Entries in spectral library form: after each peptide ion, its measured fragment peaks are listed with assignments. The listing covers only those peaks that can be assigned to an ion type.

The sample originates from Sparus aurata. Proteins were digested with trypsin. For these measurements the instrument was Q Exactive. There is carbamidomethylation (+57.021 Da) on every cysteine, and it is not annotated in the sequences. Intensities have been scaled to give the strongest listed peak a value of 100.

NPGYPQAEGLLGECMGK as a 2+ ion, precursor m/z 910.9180
129.102 (41) [y1-H2O]; 130.086 (10) [y1-NH3]; 136.075 (24) [imm(Y)]; 147.112 (14) [y1]; 155.081 (15) [internal-PG]; 184.107 (12) [a2];
187.107 (19) [y2-NH3]; 195.076 (29) [b2-NH3]; 199.180 (49) [internal-LL-CO]; 204.134 (23) [y2]; 212.102 (100) [b2]; 226.117 (32) [internal-PQ];
227.174 (30) [internal-LL]; 251.113 (10) [b3-H2O]; 252.097 (17) [b3-NH3]; 269.123 (62) [b3]; 297.155 (16) [internal-PQA]; 318.143 (10) [y3-NH3];
404.191 (29) [a4]; 415.159 (17) [b4-NH3]; 426.196 (17) [internal-PQAE]; 432.187 (25) [b4]; 681.264 (35) [y6]; 695.327 (22) [y13(2+)];
794.352 (21) [y7]; 853.891 (10) [y16(2+)]; 854.394 (16) [y16(2+) iso1]; 902.401 (13) [prec-NH3(2+)]; 964.452 (30) [y9]; 1093.501 (19) [y10];
1164.528 (30) [y11]; 1292.591 (10) [y12]; 1372.623 (10) [y13-NH3]; 1389.646 (100) [y13]
Probability correct: 99%

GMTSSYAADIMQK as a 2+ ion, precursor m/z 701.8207
101.071 (37) [imm(Q)]; 104.053 (26) [imm(M)]; 129.102 (93) [y1-H2O]; 130.086 (39) [y1-NH3]; 136.075 (59) [imm(Y)]; 147.112 (100) [y1];
161.073 (52) [a2]; 189.068 (54) [b2]; 257.159 (20) [y2-H2O]; 258.107 (31) [internal-AAD]; 258.143 (28) [y2-NH3]; 272.105 (13) [b3-H2O];
275.170 (26) [y2]; 290.115 (21) [b3]; 359.136 (12) [b4-H2O]; 406.209 (42) [y3]; 519.292 (27) [y4]; 634.320 (20) [y5];
705.356 (41) [y6]; 776.391 (54) [y7]; 939.454 (42) [y8]; 1026.488 (36) [y9]; 1113.518 (33) [y10]
Probability correct: 99%

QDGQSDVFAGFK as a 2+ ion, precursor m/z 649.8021
101.071 (79) [a1]; 120.080 (100) [imm(F)]; 129.102 (73) [y1-H2O]; 130.086 (41) [y1-NH3]; 147.112 (78) [y1]; 227.065 (36) [b2-NH3];
283.102 (42) [b3-H2O]; 294.179 (30) [y2]; 301.113 (36) [b3]; 351.201 (61) [y3]; 422.238 (57) [y4]; 569.304 (46) [y5];
640.793 (43) [prec-H2O(2+)]; 641.297 (44) [prec-H2O(2+) iso1]; 668.374 (34) [y6]; 783.399 (29) [y7]; 870.429 (55) [y8]
Probability correct: 99%